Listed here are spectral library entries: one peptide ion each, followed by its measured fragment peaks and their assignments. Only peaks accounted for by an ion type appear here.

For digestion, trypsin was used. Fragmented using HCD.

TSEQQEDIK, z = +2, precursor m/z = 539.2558
84.045 1000 immonium E-H2O; 84.082 582 immonium K-NH3; 86.097 710 immonium L/I; 101.071 413 immonium Q;
102.056 764 immonium E; 129.103 652 y1-H2O; 130.086 356 y1-NH3; 147.113 936 y1;
161.092 828 a2; 171.077 264 b2-H2O; 189.088 512 b2; 260.197 596 y2;
375.225 240 y3; 486.259 147 y4-H2O; 530.739 337 p-NH3++; 743.358 213 y6-NH3;
760.382 317 y6; 889.424 318 y7
Certainty: 99%

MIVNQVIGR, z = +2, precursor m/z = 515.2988
72.082 359 immonium V; 84.045 116 immonium Q-NH3; 86.097 1000 immonium L/I; 87.056 42 immonium N;
101.072 125 immonium Q; 104.053 242 immonium M; 143.118 34 internal IG-CO; 158.092 31 y1-NH3;
171.113 27 internal IG; 175.119 147 y1; 185.165 56 internal IV-CO; 213.160 36 internal IV;
214.119 37 internal VN; 217.137 996 a2; 232.141 100 y2; 243.109 59 internal NQ;
245.132 341 b2; 342.178 83 internal VNQ; 344.200 32 b3; 345.225 135 y3;
444.293 113 y4; 555.324 29 y5-NH3; 572.352 101 y5; 669.366 45 y6-NH3;
686.394 388 y6; 768.441 47 y7-NH3; 785.463 562 y7; 898.545 64 y8
Certainty: 99%